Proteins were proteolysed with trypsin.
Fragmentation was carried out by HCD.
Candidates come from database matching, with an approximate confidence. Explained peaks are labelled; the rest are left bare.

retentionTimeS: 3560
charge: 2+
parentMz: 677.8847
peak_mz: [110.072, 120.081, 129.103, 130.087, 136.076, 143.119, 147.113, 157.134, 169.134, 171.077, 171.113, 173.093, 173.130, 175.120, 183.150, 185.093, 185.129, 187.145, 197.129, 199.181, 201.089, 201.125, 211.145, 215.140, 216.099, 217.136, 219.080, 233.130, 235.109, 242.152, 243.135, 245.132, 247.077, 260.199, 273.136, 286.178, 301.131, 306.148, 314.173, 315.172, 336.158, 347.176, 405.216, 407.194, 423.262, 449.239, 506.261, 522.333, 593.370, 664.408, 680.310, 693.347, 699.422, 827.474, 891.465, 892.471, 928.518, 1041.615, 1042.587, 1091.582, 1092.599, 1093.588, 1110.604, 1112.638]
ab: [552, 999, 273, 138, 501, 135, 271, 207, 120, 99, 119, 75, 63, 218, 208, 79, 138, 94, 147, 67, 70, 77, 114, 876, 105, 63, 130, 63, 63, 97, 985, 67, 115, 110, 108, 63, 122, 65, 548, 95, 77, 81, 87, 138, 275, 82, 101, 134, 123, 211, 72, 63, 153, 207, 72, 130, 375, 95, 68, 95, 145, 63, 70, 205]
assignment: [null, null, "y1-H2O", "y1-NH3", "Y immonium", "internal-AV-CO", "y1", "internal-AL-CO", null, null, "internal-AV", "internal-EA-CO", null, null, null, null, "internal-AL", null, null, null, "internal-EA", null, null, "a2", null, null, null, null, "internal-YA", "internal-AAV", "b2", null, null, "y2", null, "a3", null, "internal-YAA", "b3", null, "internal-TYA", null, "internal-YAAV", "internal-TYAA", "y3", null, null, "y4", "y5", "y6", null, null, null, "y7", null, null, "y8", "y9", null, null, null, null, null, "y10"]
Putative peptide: LEALTYAAVYLK
Conf.: 0.99
Mods: none; Elemental formula: C65H103N13O18; Monoisotopic mass: 1353.7544 Da; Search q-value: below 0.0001; Observed mass: 1353.755 Da